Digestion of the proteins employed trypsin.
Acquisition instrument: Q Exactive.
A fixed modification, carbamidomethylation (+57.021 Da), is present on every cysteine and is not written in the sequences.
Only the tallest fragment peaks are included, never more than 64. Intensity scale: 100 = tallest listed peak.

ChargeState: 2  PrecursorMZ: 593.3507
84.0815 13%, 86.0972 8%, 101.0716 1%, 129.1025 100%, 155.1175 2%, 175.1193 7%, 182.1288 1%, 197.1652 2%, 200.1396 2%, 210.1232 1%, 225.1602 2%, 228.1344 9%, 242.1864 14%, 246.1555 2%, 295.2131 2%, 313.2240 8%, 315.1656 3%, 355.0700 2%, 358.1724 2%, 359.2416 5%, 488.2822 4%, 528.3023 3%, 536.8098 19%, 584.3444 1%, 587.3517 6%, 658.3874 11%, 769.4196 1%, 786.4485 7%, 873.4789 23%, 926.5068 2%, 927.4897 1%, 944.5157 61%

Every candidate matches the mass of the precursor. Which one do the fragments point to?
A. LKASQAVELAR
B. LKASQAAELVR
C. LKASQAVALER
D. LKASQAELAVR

Candidate A. Ion types: b and y; matched: 12 for A, 9 for B, 10 for C and 9 for D.

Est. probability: 99%
Peak assignments: imm K-NH3 84.0815, imm L/I 86.0972, imm Q 101.0716, y1+ 175.1193, int. KA 200.1396, b2-NH3+ 225.1602, b2+ 242.1864, y2+ 246.1555, b3-H2O+ 295.2131, b3+ 313.2240, int. ASQA 358.1724, y3+ 359.2416, y4+ 488.2822, y10++ 536.8098, parent-H2O++ 584.3444, y5+ 587.3517, y6+ 658.3874, y7-NH3+ 769.4196, y7+ 786.4485, y8+ 873.4789, y9-H2O+ 926.5068, y9-NH3+ 927.4897, y9+ 944.5157